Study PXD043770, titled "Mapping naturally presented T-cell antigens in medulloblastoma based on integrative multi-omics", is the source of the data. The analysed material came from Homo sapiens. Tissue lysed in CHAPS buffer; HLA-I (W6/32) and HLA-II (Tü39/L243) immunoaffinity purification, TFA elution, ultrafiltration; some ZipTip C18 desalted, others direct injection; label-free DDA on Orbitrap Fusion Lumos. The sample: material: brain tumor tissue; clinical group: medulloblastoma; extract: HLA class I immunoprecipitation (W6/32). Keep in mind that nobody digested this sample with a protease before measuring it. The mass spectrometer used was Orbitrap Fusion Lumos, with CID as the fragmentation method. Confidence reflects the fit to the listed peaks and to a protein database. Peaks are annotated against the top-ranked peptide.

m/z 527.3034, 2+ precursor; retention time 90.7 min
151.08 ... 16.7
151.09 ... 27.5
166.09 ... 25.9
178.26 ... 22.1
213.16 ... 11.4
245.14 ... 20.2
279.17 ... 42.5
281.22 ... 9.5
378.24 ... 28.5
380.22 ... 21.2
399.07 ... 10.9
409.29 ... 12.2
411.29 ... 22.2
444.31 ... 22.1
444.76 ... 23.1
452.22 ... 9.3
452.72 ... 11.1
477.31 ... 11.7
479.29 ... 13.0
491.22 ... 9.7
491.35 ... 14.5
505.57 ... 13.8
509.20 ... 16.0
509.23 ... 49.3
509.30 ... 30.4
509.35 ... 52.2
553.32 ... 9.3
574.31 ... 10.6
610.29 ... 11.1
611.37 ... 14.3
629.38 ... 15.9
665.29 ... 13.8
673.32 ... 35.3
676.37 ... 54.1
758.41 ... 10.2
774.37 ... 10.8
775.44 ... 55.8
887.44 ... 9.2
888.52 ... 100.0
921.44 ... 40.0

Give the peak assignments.
mz,ion
166.09,y1
279.17,y2
378.24,y3
477.31,y4
676.37,b6
775.44,b7
888.52,b8
758.41,b7-NH3

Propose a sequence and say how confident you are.
VYLSNVVLF [secure, 99%]